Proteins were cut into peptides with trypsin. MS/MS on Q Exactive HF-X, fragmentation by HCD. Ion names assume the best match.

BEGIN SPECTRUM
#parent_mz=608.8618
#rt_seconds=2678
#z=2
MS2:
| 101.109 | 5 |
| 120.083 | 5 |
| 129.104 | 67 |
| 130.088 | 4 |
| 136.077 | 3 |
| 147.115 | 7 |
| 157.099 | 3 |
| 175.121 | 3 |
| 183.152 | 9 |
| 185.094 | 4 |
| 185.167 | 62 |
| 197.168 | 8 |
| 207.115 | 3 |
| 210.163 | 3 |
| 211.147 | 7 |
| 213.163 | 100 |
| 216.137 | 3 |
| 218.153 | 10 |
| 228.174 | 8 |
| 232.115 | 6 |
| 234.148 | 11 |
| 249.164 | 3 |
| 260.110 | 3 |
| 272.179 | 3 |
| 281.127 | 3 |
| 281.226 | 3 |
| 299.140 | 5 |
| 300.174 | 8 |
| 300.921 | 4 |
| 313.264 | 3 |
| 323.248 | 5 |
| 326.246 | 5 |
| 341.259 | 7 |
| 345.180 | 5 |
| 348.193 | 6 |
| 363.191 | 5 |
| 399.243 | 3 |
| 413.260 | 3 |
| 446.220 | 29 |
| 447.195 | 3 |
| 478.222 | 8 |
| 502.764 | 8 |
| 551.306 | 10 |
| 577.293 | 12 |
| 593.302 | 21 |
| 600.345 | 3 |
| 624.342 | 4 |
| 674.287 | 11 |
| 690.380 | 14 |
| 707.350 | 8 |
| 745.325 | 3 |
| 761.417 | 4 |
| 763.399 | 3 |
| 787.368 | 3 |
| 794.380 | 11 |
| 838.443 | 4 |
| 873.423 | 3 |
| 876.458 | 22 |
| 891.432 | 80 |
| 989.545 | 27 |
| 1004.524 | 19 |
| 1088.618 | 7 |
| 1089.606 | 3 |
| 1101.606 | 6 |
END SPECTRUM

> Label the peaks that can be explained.
  147.115 y1
  234.148 y2
  363.191 y3
  478.222 y4
  577.293 y5
  690.380 y6
  876.458 y7
  989.545 y8
  1088.618 y9
  228.174 b2
  341.259 b3
  129.104 y1-H2O
  130.088 y1-NH3
  216.137 y2-H2O
  345.180 y3-H2O
  210.163 b2-H2O
  211.147 b2-NH3
  323.248 b3-H2O
  101.109 a1
  313.264 a3
  600.345 parent-NH3(2+)
  399.243 int VIW
  413.260 int IWI

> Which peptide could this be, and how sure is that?
* KVIWIVDESK (0.99)
Looks chimeric with: IVIPSNPYDAK (2+, m/z 608.84): b2 213.163, y2 218.153, b3 326.246, y5 593.302, y6 707.350, y7 794.380, y8 891.432, y9 1004.524